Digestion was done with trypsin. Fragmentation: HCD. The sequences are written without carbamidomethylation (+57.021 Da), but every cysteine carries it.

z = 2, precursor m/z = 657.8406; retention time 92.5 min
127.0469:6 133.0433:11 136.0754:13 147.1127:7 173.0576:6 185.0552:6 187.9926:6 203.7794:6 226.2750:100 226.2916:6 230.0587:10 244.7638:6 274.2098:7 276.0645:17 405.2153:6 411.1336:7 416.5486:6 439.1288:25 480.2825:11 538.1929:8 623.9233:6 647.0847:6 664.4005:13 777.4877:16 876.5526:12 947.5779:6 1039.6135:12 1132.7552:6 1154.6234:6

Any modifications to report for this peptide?
No modification to report.

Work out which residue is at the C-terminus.
Lysine, i.e. K.

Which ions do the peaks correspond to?
147.11 [y1] | 480.28 [y4] | 664.40 [y6] | 777.49 [y7] | 876.55 [y8] | 1039.61 [y9] | 1154.62 [y10] | 276.06 [b2] | 439.13 [b3] | 538.19 [b4] | 133.04 [a1] | 411.13 [a3] | 405.22 [int(LAGY)] | 136.08 [imm. Y]

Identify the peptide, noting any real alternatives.
CDYVILAGYLK
Est. probability: 99%
Close rivals: nothing close

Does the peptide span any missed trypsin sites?
There are none.

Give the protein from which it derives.
phosphoribosylglycinamide formyltransferase 1 (CHLRE_12g550700v5, A0A2K3D664, Chlamydomonas reinhardtii), residues 171 to 181.